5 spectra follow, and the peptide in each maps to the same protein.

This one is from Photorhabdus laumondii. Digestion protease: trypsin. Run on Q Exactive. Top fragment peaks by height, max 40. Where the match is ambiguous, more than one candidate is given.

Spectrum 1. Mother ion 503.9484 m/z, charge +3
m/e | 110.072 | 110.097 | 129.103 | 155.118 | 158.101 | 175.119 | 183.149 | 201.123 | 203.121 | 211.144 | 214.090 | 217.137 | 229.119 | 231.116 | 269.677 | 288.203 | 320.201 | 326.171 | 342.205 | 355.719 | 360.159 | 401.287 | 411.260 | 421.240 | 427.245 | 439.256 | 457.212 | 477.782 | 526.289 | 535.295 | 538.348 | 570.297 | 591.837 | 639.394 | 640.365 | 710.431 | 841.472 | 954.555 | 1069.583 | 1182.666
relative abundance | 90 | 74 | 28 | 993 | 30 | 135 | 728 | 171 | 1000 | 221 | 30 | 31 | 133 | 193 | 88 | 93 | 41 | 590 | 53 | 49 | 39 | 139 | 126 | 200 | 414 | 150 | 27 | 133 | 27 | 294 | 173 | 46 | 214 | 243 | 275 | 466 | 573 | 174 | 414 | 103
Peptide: VMPLDIMATHLLR (almost certain)
Fragment ions:
110.07 → immonium H
175.12 → y1
183.15 → internal PL-CO
201.12 → internal LD-CO
203.12 → a2
211.14 → internal PL
229.12 → internal LD
231.12 → b2
269.68 → y4²⁺
288.20 → y2
320.20 → y5²⁺
326.17 → internal PLD
342.21 → internal LDI
355.72 → y6²⁺
360.16 → internal DIM
401.29 → y3
421.24 → y7²⁺
427.25 → y11³⁺
439.26 → internal PLDI
457.21 → internal MPLD
477.78 → y8²⁺
526.29 → y9-H2O²⁺
535.30 → y9²⁺
538.35 → y4
570.30 → internal PLDIM
591.84 → y10²⁺
639.39 → y5
640.37 → y11²⁺
710.43 → y6
841.47 → y7
954.56 → y8
1069.58 → y9
1182.67 → y10

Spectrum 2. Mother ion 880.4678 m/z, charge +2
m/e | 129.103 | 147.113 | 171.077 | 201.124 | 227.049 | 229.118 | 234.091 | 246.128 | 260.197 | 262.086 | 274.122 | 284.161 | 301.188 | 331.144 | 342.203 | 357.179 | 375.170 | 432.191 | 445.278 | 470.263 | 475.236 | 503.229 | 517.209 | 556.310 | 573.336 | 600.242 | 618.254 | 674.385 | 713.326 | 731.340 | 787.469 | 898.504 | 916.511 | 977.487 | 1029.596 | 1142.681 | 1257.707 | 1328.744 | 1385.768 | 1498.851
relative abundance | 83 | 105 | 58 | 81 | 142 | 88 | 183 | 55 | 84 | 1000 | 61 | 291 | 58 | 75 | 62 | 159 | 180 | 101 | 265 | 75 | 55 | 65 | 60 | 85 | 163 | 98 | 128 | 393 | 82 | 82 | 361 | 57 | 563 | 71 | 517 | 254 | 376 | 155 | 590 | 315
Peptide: TC(cam)LGADLLELTQGQLK (almost certain)
Fragment ions:
129.10 → y1-H2O
147.11 → y1
201.12 → internal DL-CO
229.12 → internal DL
234.09 → a2
246.13 → internal C(cam)L-CO
260.20 → y2
262.09 → b2
274.12 → internal C(cam)L
331.14 → internal C(cam)LG
342.20 → internal DLL
357.18 → internal LGAD
375.17 → b3
432.19 → b4
445.28 → y4
475.24 → a5
503.23 → b5
556.31 → y5-NH3
573.34 → y5
600.24 → b6-H2O
618.25 → b6
674.39 → y6
713.33 → b7-H2O
731.34 → b7
787.47 → y7
898.50 → y8-H2O
916.51 → y8
1029.60 → y9
1142.68 → y10
1257.71 → y11
1328.74 → y12
1385.77 → y13
1498.85 → y14

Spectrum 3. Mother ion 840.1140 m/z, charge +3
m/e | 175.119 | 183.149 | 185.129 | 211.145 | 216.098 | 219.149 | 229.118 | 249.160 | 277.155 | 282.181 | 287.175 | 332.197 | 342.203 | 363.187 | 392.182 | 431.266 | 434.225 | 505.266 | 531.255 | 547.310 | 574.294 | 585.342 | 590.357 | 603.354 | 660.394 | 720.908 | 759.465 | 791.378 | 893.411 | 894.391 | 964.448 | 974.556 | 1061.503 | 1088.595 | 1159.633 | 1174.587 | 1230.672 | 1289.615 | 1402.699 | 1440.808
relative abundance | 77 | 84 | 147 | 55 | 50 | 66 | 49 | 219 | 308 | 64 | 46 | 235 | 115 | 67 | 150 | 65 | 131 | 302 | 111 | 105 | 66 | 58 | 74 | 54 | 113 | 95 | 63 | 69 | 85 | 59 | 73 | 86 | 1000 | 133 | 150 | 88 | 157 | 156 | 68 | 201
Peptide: AIFVTAMDTQPLAANSQVIIATDK (almost certain)
Fragment ions:
183.15 → internal PL-CO
185.13 → b2
211.15 → internal PL
216.10 → internal SQ
282.18 → internal PLA
332.20 → b3
363.19 → y3
431.27 → b4
434.23 → y4
547.31 → y5
585.34 → b6-H2O
603.35 → b6
660.39 → y6
720.91 → y14²⁺
759.47 → y7
974.56 → y9
1061.50 → b10-NH3
1088.60 → y10
1159.63 → y11
1230.67 → y12
1440.81 → y14

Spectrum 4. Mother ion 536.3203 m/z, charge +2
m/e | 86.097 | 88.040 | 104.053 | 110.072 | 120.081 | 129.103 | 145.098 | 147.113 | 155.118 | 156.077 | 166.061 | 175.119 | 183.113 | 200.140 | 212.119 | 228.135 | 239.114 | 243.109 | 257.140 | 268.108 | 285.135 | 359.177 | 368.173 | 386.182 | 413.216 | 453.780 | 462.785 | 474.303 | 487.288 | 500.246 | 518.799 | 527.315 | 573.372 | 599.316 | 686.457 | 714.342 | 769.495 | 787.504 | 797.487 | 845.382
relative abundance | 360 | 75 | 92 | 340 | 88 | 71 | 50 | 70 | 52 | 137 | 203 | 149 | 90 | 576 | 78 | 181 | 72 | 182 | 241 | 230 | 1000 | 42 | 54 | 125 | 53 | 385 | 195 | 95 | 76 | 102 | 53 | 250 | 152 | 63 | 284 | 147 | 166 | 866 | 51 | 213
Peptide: FHTLVSVLR (almost certain)
Fragment ions:
86.10 → immonium L/I
110.07 → immonium H
120.08 → immonium F
175.12 → y1
239.11 → internal HT
257.14 → a2
285.14 → b2
368.17 → b3-H2O
386.18 → b3
453.78 → y8-H2O²⁺
462.79 → y8²⁺
474.30 → y4
527.32 → precursor-H2O²⁺
573.37 → y5
686.46 → y6
769.50 → y7-H2O
787.50 → y7

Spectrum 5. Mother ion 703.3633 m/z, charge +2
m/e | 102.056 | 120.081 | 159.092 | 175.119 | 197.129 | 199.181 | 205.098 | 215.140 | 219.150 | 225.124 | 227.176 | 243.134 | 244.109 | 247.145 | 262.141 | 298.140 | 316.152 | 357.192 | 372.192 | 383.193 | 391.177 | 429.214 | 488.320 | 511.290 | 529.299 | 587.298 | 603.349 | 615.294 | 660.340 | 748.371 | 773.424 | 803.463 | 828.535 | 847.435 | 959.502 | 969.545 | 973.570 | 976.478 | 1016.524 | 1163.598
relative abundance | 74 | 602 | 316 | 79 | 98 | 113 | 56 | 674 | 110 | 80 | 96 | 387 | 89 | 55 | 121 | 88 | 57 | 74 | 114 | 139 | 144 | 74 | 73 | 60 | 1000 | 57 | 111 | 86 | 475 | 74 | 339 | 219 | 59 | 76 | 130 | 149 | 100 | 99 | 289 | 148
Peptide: ELFGWIMPGIDK (almost certain)
Fragment ions:
102.06 → a1
120.08 → immonium F
159.09 → immonium W
205.10 → internal FG
215.14 → a2
225.12 → b2-H2O
243.13 → b2
244.11 → internal GW
262.14 → y2
357.19 → internal GWI
372.19 → b3-H2O
383.19 → internal PGID
391.18 → internal FGW
429.21 → b4-H2O
511.29 → y5-H2O
529.30 → y5
615.29 → b5-H2O
660.34 → y6
773.42 → y7
959.50 → y8
1016.52 → y9
1163.60 → y10

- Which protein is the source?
  Na(+)-translocating NADH-quinone reductase subunit A (nqrA, Q7N7F4).

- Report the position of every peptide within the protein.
  AIFVTAMDTQPLAANSQVIIATDK (148-171), TCLGADLLELTQGQLK (278-293), FHTLVSVLR (320-328), ELFGWIMPGIDK (334-345), VMPLDIMATHLLR (384-396).

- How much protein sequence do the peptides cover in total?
  Residue count: 74 covered of 447 total (17%).